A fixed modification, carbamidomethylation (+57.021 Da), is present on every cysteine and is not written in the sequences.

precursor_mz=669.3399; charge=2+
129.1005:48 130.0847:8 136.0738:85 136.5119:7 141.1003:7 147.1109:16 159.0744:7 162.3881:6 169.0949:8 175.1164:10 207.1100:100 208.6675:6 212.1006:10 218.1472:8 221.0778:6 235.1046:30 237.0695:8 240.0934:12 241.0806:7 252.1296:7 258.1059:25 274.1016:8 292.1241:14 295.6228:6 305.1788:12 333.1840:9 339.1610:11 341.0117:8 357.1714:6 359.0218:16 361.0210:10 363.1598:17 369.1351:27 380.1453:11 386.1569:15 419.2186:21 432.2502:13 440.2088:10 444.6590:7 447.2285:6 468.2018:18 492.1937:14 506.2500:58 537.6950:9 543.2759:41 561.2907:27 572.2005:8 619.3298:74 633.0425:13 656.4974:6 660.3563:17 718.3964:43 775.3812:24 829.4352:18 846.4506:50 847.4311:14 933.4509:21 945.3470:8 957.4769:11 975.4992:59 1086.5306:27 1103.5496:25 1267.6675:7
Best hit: AYQEQVLSNSAK (99%)
Theoretical neutral mass: 1336.6623 Da; Cleavages seen: 10 of 11; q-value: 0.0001; Precursor neutral mass: 1336.665 Da
Peak assignments: y1+ 147.1109 | y2+ 218.1472 | y3+ 305.1788 | y4+ 419.2186 | y5+ 506.2500 | y6+ 619.3298 | y7+ 718.3964 | y8+ 846.4506 | y9+ 975.4992 | y10+ 1103.5496 | b2+ 235.1046 | b3+ 363.1598 | y1-H2O+ 129.1005 | y1-NH3+ 130.0847 | y8-NH3+ 829.4352 | y9-H2O+ 957.4769 | y10-NH3+ 1086.5306 | y10-H2O++ 543.2759 | a2+ 207.1100 | int. SA 159.0744 | int. QE-H2O 240.0934 | int. QE 258.1059 | int. YQ 292.1241 | int. EQV-H2O 339.1610 | int. EQV 357.1714 | Y immonium 136.0738

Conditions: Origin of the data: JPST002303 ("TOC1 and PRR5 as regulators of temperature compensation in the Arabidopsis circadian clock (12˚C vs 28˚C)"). Sample from Arabidopsis thaliana. The protease used was trypsin. Fragment spectra were generated by HCD and measured on Orbitrap Exploris 480.